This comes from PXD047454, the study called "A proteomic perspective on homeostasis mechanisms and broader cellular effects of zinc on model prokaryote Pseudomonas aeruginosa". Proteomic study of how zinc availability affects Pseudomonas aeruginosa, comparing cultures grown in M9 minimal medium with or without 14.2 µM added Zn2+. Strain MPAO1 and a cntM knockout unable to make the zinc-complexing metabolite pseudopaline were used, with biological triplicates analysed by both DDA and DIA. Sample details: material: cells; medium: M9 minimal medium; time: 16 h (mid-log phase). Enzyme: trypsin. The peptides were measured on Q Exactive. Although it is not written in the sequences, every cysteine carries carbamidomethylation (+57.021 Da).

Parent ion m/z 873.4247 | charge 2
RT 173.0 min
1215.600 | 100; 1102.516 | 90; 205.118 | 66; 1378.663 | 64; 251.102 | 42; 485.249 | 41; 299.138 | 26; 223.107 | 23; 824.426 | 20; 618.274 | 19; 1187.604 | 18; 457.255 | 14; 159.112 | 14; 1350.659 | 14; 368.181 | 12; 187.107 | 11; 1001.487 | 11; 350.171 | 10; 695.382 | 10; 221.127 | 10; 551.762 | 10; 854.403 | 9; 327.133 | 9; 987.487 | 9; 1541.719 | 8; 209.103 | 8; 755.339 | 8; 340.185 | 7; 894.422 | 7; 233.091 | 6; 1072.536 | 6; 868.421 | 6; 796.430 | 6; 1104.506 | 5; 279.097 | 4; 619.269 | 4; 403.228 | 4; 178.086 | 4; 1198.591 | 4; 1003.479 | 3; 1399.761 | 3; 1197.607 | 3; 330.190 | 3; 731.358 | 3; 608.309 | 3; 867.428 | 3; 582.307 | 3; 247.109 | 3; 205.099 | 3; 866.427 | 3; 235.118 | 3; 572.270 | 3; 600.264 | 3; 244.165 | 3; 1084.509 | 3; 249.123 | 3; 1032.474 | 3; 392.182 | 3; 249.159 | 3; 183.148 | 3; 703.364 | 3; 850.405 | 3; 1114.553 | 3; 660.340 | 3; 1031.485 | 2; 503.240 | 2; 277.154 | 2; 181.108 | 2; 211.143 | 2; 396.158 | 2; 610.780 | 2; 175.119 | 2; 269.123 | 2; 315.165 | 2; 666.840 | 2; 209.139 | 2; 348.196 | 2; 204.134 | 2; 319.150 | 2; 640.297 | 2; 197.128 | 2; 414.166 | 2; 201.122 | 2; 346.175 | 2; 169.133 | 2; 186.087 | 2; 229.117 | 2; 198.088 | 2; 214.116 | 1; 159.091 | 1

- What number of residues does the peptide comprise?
  Residue count: 14.

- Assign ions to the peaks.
  b10 (1215.60), b9 (1102.52), y2 (205.12), b11 (1378.66), internal-YS (251.10), b4 (485.25), internal-YY-CO (299.14), internal-YS-CO (223.11), b7 (824.43), internal-PLEYD (618.27), a10 (1187.60), a4 (457.26), y3 (368.18), y2-H2O (187.11), y3-H2O (350.17), b6 (695.38), a2 (221.13), b9^2 (551.76), internal-YY (327.13), b8 (987.49), b12 (1541.72), internal-PLE (340.19), internal-YS-H2O (233.09), a7 (796.43), internal-YD (279.10), internal-PLEYDL (731.36), b10^2 (608.31), b5 (582.31), internal-HP (235.12), b9-H2O (1084.51), b2 (249.12), internal-YDL (392.18), internal-LY-CO (249.16), internal-PL-CO (183.15), internal-LY (277.15), internal-PL (211.14), b3 (348.20), internal-YYS (414.17), internal-DL-CO (201.12), internal-DL (229.12)

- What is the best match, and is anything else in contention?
  TFVHPLEYDLYYSV
Estimated confidence: 99%

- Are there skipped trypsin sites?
  No, none.